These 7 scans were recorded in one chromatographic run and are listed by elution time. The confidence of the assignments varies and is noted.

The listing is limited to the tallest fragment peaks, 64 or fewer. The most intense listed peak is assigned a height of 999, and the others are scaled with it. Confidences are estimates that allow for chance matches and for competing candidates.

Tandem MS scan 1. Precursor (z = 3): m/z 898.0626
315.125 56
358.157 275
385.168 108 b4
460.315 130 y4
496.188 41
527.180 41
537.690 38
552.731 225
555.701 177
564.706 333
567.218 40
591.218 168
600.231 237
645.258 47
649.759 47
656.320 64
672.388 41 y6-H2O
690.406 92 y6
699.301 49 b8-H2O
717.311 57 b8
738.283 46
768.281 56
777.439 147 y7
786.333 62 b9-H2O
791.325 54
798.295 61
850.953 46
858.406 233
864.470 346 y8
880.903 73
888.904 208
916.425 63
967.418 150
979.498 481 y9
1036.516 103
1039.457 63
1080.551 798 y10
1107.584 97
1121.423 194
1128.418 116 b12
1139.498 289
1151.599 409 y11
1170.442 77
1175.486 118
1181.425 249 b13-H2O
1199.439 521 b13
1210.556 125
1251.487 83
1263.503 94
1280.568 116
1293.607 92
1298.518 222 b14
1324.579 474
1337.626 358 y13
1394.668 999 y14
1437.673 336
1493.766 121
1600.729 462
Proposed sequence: SPAESSSASENGAVGGEATDSSTETVIK with an aluminium ion in place of three protons (+23.958 Da); the site is not settled (40%)

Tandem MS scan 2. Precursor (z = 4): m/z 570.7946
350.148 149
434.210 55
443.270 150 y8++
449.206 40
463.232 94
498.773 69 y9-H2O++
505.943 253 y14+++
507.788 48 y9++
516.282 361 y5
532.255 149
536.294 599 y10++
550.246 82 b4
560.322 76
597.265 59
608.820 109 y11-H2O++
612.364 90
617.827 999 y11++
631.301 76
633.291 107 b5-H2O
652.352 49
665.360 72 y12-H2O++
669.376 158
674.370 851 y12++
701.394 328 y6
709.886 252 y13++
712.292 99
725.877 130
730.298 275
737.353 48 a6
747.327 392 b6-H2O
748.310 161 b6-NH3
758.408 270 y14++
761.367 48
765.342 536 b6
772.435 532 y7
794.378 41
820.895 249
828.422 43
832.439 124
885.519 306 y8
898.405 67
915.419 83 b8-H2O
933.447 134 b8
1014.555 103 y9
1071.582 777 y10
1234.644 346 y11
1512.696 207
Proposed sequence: EKYETNPALYGELAK[Carbamidomethyl]GQSPK (75%)

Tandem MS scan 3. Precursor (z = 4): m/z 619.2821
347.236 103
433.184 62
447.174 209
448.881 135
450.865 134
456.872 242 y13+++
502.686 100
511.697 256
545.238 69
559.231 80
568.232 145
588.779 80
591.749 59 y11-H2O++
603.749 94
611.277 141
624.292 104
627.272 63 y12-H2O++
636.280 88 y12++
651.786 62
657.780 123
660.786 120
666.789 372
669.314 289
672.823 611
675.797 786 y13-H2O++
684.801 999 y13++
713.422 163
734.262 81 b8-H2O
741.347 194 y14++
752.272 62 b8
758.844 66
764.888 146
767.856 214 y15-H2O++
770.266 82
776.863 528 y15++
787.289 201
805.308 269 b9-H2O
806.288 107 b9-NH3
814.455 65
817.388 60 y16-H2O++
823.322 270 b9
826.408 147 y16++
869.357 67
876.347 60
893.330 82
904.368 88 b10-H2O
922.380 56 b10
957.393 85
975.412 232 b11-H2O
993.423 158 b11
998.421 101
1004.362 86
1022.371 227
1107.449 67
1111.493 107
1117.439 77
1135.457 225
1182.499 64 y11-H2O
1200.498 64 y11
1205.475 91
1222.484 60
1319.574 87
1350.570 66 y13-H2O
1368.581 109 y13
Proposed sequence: GGSTGYDNAVALPAGGRGDEEELSK, carrying an aluminium ion in place of three protons (+23.958 Da) at an undetermined site (40%)

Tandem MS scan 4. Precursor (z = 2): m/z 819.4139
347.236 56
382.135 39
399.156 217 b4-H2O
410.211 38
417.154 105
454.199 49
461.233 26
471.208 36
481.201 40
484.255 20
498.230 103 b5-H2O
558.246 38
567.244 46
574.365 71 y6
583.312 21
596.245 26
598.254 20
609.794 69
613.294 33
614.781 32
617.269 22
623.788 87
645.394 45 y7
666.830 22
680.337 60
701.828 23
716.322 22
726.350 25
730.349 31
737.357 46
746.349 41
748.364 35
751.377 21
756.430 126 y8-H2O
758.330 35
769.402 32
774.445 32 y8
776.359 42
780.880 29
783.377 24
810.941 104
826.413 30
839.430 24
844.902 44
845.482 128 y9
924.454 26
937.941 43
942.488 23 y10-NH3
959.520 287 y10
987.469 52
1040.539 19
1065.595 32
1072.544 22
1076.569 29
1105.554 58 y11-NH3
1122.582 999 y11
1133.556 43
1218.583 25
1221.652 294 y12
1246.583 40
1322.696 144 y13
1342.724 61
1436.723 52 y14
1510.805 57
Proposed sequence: SNNTVYNAT[Formyl]AGGIISK (90%)
Modifications: formylation on T9
Cleavages seen: 9 of 15

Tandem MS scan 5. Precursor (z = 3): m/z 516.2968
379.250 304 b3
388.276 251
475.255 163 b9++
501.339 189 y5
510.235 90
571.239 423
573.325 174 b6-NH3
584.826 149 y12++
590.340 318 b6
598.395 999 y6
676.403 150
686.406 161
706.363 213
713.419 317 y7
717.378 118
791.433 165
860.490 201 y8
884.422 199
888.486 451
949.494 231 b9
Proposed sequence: KLHPGGPFDPLGLAK (90%)
Modifications: none
Cleavages seen: 6 of 14
Cleavage: one end was not made by the enzyme

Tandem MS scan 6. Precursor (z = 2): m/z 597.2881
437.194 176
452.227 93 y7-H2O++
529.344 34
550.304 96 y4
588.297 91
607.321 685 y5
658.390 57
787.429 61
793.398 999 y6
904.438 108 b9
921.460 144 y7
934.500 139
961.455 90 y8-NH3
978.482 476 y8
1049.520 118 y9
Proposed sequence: GSAGQWGLFDR (99%)
Modifications: none
Cleavages seen: 7 of 10
Cleavage: one end was not made by the enzyme

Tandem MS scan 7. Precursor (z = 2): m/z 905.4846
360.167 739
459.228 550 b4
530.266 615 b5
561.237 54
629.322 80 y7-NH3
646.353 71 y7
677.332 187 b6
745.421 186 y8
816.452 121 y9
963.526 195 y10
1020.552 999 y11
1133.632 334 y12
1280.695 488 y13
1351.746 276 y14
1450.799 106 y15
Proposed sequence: [Formyl]-LAM[Oxidation]VAFLGFAVQAAATGK (90%)
Modifications: formylation on the N-terminus and oxidation on M3
Cleavages seen: 9 of 17

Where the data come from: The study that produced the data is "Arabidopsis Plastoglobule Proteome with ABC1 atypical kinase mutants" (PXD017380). Sample source (organism): Arabidopsis thaliana. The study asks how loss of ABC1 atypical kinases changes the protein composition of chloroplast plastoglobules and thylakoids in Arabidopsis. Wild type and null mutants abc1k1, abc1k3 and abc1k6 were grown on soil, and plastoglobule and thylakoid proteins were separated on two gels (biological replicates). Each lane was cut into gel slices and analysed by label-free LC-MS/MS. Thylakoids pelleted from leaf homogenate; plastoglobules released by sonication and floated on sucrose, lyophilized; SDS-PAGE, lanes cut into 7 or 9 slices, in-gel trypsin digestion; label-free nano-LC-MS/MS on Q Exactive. Recorded for this sample: strain: Col-0; time: 2.5 weeks growth; medium: soil, 16 hour photoperiod. Digestion protease: trypsin. Which instrument? Q Exactive.